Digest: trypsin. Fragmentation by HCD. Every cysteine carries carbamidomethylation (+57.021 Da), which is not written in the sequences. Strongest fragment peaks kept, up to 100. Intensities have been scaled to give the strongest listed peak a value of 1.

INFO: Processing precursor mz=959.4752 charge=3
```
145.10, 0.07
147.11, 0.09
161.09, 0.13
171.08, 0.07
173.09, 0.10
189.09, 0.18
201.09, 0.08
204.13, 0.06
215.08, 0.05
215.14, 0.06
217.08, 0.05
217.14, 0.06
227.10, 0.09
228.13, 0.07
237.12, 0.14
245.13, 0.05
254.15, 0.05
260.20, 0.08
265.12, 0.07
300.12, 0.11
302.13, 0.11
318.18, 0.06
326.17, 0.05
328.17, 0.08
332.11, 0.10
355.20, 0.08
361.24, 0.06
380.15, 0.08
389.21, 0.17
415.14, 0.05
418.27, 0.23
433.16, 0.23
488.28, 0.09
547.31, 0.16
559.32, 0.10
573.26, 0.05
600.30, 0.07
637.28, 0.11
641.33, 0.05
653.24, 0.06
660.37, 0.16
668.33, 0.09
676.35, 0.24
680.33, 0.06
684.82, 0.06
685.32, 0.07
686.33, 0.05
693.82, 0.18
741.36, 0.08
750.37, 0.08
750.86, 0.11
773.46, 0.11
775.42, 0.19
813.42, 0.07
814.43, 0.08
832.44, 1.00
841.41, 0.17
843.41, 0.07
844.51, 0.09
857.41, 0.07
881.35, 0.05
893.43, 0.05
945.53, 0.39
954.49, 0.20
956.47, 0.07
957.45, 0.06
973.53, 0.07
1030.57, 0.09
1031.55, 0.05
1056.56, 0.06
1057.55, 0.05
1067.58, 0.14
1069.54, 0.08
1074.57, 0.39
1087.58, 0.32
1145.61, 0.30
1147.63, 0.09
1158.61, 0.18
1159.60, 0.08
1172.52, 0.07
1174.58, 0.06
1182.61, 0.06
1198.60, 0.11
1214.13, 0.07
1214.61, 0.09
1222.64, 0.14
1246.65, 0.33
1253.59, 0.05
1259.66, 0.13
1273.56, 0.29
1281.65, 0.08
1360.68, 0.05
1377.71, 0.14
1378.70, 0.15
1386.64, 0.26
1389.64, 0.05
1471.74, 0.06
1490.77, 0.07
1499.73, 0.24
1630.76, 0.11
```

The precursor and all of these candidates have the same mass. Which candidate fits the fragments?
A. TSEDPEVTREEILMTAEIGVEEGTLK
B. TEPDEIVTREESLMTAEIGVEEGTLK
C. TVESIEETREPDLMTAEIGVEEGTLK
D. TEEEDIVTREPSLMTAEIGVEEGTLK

Option A: TSEDPEVTREEILMTAEIGVEEGTLK.

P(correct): 99%
Explained peaks: y8 832.44, y9 945.53, y10 1074.57, y12 1246.65, y11 1145.61, b11 1273.56, b12 1386.64, b13 1499.73, y6 676.35, b4 433.16, y4 418.27, y7 775.42, b2 189.09, b12++ 693.82, y5 547.31, y22++ 1222.64, y13 1377.71, a2 161.09, b11++ 637.28, b3-H2O 300.12, b13++ 13C 750.86, internal TAE 302.13, b14 1630.76, internal SED 332.11, internal TA 173.09, y1 147.11, internal PE 227.10, y8-H2O 814.43, b13++ 750.37, b13-H2O++ 741.36, internal AE 201.09, y2 260.20, y22-NH3++ 1214.13, internal TA-CO 145.10, b12-H2O++ 13C 685.32, y14 1490.77, b2-H2O 171.08, y10-H2O 1056.56, internal TL 215.14, internal LM-CO 217.14, y3 361.24, b12-H2O++ 684.82, a13 1471.74, b17-H2O++ 957.45, y13-NH3 1360.68, y10-NH3 1057.55, internal SE 217.08, internal PEV 326.17, internal LM 245.13, b4-H2O 415.14